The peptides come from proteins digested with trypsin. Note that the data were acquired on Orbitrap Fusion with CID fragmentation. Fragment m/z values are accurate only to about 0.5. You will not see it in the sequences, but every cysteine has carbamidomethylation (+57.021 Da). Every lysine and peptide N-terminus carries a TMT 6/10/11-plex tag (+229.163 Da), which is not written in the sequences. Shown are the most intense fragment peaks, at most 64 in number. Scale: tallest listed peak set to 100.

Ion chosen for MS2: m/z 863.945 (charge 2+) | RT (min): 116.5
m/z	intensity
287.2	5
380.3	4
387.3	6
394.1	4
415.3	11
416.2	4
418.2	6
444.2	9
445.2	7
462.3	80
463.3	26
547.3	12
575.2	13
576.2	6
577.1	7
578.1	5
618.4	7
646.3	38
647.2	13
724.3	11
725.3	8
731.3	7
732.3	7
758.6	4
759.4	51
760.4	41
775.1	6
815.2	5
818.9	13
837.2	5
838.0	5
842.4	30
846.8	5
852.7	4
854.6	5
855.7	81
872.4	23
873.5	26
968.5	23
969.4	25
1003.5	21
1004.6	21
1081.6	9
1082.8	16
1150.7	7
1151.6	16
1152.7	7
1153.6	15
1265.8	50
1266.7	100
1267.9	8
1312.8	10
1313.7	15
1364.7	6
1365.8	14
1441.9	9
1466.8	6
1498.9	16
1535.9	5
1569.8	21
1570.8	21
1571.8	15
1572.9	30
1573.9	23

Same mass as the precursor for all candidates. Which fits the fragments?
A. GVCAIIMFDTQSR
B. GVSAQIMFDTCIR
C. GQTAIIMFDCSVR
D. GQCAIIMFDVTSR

Choose D, GQCAIIMFDVTSR. In terms of matched b and y ions, the counts are 1 for A, 1 for B, 3 for C and 18 for D.

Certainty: confident
Identified fragments: 287.2 b1, 387.3 a2, 415.3 b2, 444.2 y4-18, 462.3 y4, 463.3 y4 iso1, 547.3 a3, 575.2 b3, 576.2 b3 iso1, 618.4 a4, 646.3 b4, 647.2 b4 iso1, 724.3 y6, 731.3 a5, 759.4 b5, 854.6 b6-18, 872.4 b6, 968.5 y8, 1003.5 b7, 1081.6 y9, 1150.7 b8, 1265.8 b9, 1312.8 y11, 1364.7 b10